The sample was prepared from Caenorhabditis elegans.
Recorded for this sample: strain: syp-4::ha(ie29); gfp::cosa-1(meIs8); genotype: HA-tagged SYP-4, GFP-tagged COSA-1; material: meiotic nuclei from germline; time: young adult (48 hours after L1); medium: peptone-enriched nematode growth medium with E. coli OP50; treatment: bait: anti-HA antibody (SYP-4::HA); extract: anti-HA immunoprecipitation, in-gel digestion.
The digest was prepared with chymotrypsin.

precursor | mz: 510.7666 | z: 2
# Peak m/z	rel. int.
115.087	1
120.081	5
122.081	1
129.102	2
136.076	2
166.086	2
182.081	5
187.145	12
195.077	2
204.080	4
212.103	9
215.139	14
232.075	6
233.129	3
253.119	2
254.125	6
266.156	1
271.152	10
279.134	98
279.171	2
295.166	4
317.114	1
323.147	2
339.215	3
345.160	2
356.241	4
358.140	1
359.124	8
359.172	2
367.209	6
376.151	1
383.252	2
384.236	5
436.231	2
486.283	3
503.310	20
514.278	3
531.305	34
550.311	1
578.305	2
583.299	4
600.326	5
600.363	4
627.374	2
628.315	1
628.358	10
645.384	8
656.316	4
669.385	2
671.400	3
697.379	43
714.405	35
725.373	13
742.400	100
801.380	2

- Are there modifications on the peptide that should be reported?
  No, there is none to report.

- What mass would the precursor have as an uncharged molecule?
  Neutral mass: 1019.519 Da; formula: (m/z − 1.00728) × 2.

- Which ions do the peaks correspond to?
  182.081  y1+ +Y
279.134  y2+ +P
271.152  b3+ +GGR
384.236  b4+ +I
531.305  b5+ +F
266.156  b5++
628.358  b6+ +P
742.400  b7+ +N
376.151  y3-NH3+
254.125  b3-NH3+
367.209  b4-NH3+
514.278  b5-NH3+
725.373  b7-NH3+
356.241  a4+
503.310  a5+
600.363  a6+
714.405  a7+
212.103  internal-PN
359.172  internal-FPN
120.081  imm. F
136.076  imm. Y

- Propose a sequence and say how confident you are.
  GGRIFPNPY [very strong, 99%]

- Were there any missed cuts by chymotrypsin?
  None present.